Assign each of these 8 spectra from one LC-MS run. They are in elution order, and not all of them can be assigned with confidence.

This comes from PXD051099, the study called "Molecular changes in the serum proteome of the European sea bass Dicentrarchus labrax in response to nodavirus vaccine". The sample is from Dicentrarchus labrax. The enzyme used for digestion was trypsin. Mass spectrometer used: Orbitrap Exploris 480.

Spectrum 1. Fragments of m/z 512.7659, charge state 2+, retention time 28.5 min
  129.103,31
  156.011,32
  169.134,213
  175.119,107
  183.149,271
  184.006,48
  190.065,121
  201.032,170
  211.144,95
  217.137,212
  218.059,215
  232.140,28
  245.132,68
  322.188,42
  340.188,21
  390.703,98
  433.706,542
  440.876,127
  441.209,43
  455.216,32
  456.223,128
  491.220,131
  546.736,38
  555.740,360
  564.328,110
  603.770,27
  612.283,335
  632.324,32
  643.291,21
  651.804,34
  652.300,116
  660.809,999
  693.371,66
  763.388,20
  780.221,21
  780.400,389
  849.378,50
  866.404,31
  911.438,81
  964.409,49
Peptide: LMSEGFKGR
Probability correct: 0.99
Molecular formula: C44H73N13O13S
Monoisotopic mass: 1023.5172 Da
Neutral mass: 1023.517 Da
Stretches of unproven order: G5-K7
Explained peaks:
ion	m/z
y1	175.119
y2	232.140
y5	564.328
y6	693.371
y7	780.400
y7^2+	390.703
y8	911.438
y8^2+	456.223
b2	245.132
a2	217.137

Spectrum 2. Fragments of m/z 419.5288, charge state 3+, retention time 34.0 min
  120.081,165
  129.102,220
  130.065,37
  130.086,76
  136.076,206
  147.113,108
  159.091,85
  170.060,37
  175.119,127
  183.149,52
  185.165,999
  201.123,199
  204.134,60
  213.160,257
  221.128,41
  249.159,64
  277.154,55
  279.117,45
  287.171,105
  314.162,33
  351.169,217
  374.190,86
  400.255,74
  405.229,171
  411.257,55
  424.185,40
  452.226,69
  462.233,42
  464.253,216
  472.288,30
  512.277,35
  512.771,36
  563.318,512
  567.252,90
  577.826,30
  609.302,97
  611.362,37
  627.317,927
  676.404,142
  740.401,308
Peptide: M[+15.9949]DLWKN[+0.9840]NYR
Probability correct: 0.15
Alternative assignments: MDLW[+15.9949]KN[+0.9840]NYR 0.15
Neutral mass: 1255.565 Da
Explained peaks (top candidate):
ion	m/z
y1	175.119
y3	452.226
y4	567.252
immonium Y	136.076
immonium W	159.091

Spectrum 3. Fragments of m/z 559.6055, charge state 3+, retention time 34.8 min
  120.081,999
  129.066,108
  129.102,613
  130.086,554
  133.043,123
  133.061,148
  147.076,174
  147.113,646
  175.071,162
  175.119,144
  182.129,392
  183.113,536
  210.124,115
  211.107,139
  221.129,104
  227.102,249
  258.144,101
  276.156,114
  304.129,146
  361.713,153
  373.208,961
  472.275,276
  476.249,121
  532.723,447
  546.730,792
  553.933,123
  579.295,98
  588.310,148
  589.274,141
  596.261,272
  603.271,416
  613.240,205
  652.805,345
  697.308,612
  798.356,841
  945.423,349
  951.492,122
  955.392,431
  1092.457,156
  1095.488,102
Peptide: QVD[-18.0106]C[+57.0215]QLNDHIVPEK
Probability correct: 0.85
Molecular formula: C71H113N21O24S
Monoisotopic mass: 1675.7988 Da
Neutral mass: 1675.795 Da
Stretches of unproven order: Q1-Q5, N7-D8
Explained peaks:
ion	m/z
y1	147.113
y2	276.156
y3	373.208
y4	472.275
y6^2+	361.713
y8	951.492
y8^2+	476.249
b5	613.240
b8	955.392
b9	1092.457
b9^2+	546.730
b10^2+	603.271
b11^2+	652.805
y1-H2O	129.102
y1-NH3	130.086
y2-H2O	258.144
y10-NH3^2+	588.310
b2-H2O	210.124
b2-NH3	211.107
prec-NH3^3+	553.933
int PE	227.102
immonium C(cam)	133.043

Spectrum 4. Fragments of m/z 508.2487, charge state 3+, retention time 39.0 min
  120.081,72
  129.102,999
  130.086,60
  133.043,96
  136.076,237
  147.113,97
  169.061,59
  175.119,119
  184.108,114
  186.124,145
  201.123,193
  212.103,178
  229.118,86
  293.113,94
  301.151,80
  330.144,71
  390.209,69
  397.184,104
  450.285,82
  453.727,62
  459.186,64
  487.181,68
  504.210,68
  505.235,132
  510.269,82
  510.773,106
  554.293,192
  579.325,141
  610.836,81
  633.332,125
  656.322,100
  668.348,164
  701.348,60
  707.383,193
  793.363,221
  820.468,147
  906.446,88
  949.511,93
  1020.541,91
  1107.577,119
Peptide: [+26.0157]-ANYELLC[+57.0215]KDNTR
Probability correct: 0.80
Neutral mass: 1521.724 Da
Explained peaks:
ion	m/z
y1	175.119
y3	390.209
y4	505.235
y5	633.332
y6	793.363
y6^2+	397.184
y7	906.446
y7^2+	453.727
y8^2+	510.269
y10^2+	656.322
b2	212.103
b4	504.210
b4-NH3	487.181
a2	184.108
immonium C(cam)	133.043
immonium Y	136.076

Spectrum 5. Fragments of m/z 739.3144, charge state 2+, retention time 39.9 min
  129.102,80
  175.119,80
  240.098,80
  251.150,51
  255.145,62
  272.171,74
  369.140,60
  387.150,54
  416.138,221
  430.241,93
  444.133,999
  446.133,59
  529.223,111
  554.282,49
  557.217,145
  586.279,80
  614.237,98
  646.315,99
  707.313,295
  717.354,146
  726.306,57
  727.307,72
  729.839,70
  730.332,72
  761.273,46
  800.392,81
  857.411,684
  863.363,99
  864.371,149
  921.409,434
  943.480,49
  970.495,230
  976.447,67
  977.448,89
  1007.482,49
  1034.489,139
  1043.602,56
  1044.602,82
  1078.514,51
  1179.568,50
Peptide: C[+39.9949]YHIGM[+15.9949]ASESAPR
Probability correct: 0.75
Neutral mass: 1476.614 Da
Explained peaks:
ion	m/z
y1	175.119
y2	272.171
y4	430.241
y6	646.315
y7	717.354
y9	921.409
y10	1034.489
y11^2+	586.279
b3	444.133
b4	557.217
b5	614.237
b6	761.273
y2-NH3	255.145
y8-CH4SO	800.392
y9-CH4SO	857.411
y10-CH4SO	970.495
y11-CH4SO^2+	554.282
a3	416.138
a4	529.223
prec-CH4SO^2+	707.313
int HI	251.150

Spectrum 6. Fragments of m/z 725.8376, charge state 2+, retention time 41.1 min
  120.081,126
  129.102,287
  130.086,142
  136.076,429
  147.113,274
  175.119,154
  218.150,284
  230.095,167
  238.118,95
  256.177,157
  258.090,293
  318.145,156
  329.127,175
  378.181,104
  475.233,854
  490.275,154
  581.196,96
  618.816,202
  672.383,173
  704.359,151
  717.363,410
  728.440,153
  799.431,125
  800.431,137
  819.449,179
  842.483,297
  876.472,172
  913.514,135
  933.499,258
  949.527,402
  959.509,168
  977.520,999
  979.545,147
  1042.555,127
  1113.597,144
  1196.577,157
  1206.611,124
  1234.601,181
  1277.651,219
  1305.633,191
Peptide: C[+39.9949]APC[+57.0215]HNNGVAVLR
Probability correct: 0.40
Neutral mass: 1449.661 Da
Explained peaks:
ion	m/z
y1	175.119
y7	728.440
y8	842.483
y9	979.545
y9^2+	490.275
y11^2+	618.816

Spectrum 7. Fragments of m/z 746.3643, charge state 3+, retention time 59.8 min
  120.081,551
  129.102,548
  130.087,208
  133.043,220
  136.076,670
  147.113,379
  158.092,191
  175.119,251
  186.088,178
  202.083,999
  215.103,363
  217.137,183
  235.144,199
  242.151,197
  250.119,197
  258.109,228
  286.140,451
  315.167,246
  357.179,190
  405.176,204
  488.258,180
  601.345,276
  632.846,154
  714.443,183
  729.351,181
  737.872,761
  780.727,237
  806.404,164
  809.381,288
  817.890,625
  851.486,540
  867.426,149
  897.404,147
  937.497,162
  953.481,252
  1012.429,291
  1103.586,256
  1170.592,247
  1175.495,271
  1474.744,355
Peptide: VDAAFVC[+57.0215]PDDNT[-18.0106]VHIIQGQR
Probability correct: 0.40
Alternative assignments: VDAAFVC[+57.0215]PD[-18.0106]DNTVHIIQGQR 0.25; VDAAFVC[+57.0215]PDD[-18.0106]NTVHIIQGQR 0.25
Neutral mass: 2236.071 Da
Explained peaks (top candidate):
ion	m/z
y1	175.119
y4	488.258
y5	601.345
y7	851.486
y13	1474.744
y13^2+	737.872
y14^2+	817.890
y15^2+	867.426
b2	215.103
b3	286.140
b4	357.179
y1-NH3	158.092
y14-NH3^2+	809.381
int QG	186.088
int IQ	242.151
int DAA	258.109
int DAAF	405.176
immonium F	120.081
immonium C(cam)	133.043

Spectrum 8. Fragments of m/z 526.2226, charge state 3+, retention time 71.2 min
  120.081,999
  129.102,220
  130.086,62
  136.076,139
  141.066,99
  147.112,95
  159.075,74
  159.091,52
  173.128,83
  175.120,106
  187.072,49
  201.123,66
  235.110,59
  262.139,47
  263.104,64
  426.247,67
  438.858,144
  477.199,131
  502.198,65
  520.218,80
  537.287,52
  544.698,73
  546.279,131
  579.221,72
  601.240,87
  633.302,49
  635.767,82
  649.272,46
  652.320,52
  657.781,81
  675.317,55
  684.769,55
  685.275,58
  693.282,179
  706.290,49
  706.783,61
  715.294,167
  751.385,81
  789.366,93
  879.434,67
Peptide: none found
Neutral mass: 1575.646 Da